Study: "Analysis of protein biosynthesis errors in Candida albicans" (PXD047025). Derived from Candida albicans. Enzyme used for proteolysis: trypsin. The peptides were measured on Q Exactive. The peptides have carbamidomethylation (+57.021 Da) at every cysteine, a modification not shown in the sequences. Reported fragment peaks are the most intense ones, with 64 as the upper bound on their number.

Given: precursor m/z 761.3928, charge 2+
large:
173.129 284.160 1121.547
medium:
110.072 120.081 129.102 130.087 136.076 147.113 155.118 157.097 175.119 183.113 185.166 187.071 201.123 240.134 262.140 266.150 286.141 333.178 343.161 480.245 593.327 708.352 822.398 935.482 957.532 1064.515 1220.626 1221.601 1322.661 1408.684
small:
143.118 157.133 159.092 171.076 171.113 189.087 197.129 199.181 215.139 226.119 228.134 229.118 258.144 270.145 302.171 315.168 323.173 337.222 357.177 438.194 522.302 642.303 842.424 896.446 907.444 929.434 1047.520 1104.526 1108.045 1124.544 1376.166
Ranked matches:
1. ISTVGELNDLFADK (confidence 99%)
Modifications: none; Intensity explained: 75%; Bond coverage: 13 of 13; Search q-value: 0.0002; Species: Candida albicans; Precursor neutral mass: 1520.771 Da; Stretches of unproven order: none
Annotation: 1121.547 y(10) | 284.160 b(3)-18 | 173.129 a(2) | 935.482 y(8) | 129.102 y(1)-18 | 480.245 y(4) | 822.398 y(7) | 120.081 imm(F) | 201.123 b(2) | 333.178 y(3) | 1064.515 y(9) | 183.113 b(2)-18 | 1220.626 y(11) | 708.352 y(6) | 593.327 y(5) | 147.113 y(1) | 343.161 int. LND | 240.134 int. TVG-18 | 262.140 y(2) | 157.097 int. VG | 130.087 y(1)-17 | 286.141 int. VGE | 1408.684 y(13) | 187.071 int. GE | 302.171 b(3) | 1104.526 y(10)-17 | 171.076 int. ST-18 | 357.177 int. ELN | 258.144 int. TVG | 228.134 int. LN | 189.087 int. ST | 229.118 int. DL | 315.168 y(3)-18